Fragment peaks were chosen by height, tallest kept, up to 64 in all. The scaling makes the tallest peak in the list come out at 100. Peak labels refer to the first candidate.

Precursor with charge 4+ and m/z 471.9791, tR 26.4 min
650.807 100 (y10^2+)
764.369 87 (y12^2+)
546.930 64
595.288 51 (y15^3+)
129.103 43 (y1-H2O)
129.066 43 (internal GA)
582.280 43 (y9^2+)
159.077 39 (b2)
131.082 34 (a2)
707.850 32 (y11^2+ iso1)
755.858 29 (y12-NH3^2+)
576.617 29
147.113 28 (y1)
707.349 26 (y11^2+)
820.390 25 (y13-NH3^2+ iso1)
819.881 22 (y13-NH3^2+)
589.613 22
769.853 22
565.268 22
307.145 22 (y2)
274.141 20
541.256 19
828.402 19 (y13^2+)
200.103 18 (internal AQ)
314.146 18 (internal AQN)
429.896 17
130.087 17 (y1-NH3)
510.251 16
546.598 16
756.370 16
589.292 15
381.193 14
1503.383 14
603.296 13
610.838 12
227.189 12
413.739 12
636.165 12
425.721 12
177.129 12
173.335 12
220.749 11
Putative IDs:
#1 TGAQNLHSRINEEQC(cam)K (confidence 0.99)
Modifications: carbamidomethylation on C15
Formula: C75H125N27O28S
Share of listed intensity explained: 63%
Protein: Neurofibromin isoform X1 (LOC113502257, A0A7E5WFS2)
Species: Trichoplusia ni

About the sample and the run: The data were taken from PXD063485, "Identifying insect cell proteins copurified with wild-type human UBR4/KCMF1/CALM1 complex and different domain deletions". The sample analysed here came from Trichoplusia ni. The sample: strain: High Five cells; material: purified recombinant human UBR4/KCMF1/CALM1 complex with copurified insect proteins; extract: HisTrap affinity and size-exclusion purification. Digestion enzyme: trypsin. Fragmentation: HCD; instrument: Orbitrap Exploris 480.